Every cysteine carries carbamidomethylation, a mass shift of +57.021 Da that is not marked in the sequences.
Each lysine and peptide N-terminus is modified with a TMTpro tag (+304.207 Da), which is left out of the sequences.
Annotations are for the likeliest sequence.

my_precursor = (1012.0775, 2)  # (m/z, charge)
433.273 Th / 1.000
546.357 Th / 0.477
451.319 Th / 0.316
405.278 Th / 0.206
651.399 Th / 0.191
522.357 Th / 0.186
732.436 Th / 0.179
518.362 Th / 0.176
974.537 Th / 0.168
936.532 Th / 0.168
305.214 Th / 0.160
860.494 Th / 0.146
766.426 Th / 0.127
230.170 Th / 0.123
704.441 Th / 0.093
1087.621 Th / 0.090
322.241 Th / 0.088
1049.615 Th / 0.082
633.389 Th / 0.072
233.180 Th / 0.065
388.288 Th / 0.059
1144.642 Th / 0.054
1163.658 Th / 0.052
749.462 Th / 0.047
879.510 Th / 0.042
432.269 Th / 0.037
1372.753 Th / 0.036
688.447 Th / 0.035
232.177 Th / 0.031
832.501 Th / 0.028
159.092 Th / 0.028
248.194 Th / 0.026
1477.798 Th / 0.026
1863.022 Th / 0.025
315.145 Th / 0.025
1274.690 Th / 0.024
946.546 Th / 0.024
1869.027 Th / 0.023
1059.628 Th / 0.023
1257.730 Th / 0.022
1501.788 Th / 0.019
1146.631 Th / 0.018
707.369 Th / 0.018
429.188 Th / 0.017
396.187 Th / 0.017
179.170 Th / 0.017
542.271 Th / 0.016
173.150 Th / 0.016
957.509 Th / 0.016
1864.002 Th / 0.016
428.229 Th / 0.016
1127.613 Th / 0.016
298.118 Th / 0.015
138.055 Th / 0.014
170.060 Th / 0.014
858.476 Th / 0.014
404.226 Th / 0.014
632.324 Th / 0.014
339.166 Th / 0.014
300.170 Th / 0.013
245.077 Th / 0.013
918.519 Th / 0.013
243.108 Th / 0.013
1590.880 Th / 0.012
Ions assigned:
m/z 159.092: Imm-W
m/z 243.108: int(QN)
m/z 245.077: int(DE)
m/z 300.170: int(IW)
m/z 305.214: intact tag
m/z 315.145: int(WQ)
m/z 405.278: a1
m/z 428.229: int(IWQ)
m/z 429.188: int(WQN)
m/z 433.273: b1
m/z 451.319: y1
m/z 518.362: a2
m/z 522.357: y2
m/z 542.271: int(IWQN)
m/z 546.357: b2
m/z 633.389: y3-H2O
m/z 651.399: y3
m/z 704.441: a3
m/z 732.436: b3
m/z 766.426: y4
m/z 832.501: a4
m/z 860.494: b4
m/z 879.510: y5
m/z 918.519: y6-H2O
m/z 936.532: y6
m/z 946.546: a5
m/z 957.509: b5-NH3
m/z 974.537: b5
m/z 1049.615: y7
m/z 1059.628: a6
m/z 1087.621: b6
m/z 1127.613: b7-NH3
m/z 1144.642: b7
m/z 1146.631: y8-NH3
m/z 1163.658: y8
m/z 1257.730: b8
m/z 1274.690: y9-NH3
m/z 1372.753: b9
m/z 1477.798: y10
m/z 1501.788: b10
m/z 1590.880: y11
Top candidate: QIWQNLGLDEAK
Match confidence: secure, 99%
Mods: only the fixed ones | Chemical formula: C79[13C]14H149N19[15N]4O26 | Theoretical neutral mass: 2022.1395 Da | Precursor mass error: +0.5 ppm | Explained intensity: 86% | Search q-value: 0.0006 | Protein match: Alanine--tRNA ligase, cytoplasmic (Aars1, P50475) | Residues: 154-165 | Taxon: Rattus norvegicus | Observed mass: 2022.140 Da | Residues the ladder does not order: none

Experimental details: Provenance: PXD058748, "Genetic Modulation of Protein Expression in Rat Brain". The sample comes from Rattus norvegicus. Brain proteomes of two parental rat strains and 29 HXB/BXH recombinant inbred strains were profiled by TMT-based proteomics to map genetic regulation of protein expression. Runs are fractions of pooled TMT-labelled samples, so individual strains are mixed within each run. Sample details: material: whole brain. Digestion of the proteins employed trypsin. Precursors were fragmented using HCD; instrument: Orbitrap Fusion.